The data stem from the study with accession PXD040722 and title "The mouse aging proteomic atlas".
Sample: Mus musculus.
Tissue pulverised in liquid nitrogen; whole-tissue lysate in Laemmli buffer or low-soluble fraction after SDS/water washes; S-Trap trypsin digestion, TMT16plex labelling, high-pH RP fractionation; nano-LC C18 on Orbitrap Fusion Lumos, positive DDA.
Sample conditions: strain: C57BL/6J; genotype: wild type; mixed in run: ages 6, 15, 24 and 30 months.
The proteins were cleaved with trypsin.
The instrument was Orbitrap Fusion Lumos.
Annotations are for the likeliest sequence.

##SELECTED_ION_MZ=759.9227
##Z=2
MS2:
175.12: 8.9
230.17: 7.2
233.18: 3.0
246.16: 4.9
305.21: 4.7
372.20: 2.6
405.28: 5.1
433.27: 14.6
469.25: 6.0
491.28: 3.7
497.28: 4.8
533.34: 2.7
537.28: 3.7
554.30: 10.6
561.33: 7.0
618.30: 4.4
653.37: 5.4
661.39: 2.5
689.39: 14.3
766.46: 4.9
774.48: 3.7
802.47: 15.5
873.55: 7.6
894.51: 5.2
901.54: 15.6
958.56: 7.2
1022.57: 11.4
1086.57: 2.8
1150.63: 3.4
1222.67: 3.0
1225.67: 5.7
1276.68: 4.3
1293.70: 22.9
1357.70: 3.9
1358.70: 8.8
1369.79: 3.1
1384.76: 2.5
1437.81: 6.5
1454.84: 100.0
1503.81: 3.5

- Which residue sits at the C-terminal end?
  Arginine, written R.

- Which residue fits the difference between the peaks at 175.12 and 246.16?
  A difference of 71.04 is observed; it matches alanine (A), residue mass 71.04.

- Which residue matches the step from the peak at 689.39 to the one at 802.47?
  The gap comes to 113.08. The residue that fits is leucine or isoleucine (L/I), residue mass 113.08.

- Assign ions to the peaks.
  175.12 (y1 +R), 246.16 (y2 +A), 618.30 (y6), 1086.57 (y10), 433.27 (b1 +(tmtpro)-Q), 561.33 (b2 +Q), 689.39 (b3 +Q), 802.47 (b4 +L), 901.54 (b5 +V), 958.56 (b6 +G), 497.28 (y5-CH4SO), 554.30 (y6-CH4SO), 653.37 (y7-CH4SO), 766.46 (y8-CH4SO), 894.51 (y9-CH4SO), 1022.57 (y10-CH4SO), 405.28 (a1), 533.34 (a2), 661.39 (a3), 774.48 (a4), 873.55 (a5), 305.21 (tag ion)

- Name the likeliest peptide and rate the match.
  (tmtpro)-QQQLVGPAM(ox)AR (prob. 99%)

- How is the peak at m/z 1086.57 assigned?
  The identity of the m/z 1086.57 peak is y10: the last 10 residues (QQLVGPAMAR), charge 1+.

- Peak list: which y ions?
  y1, y2, y6 and y10.

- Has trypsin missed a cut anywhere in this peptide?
  No site was missed.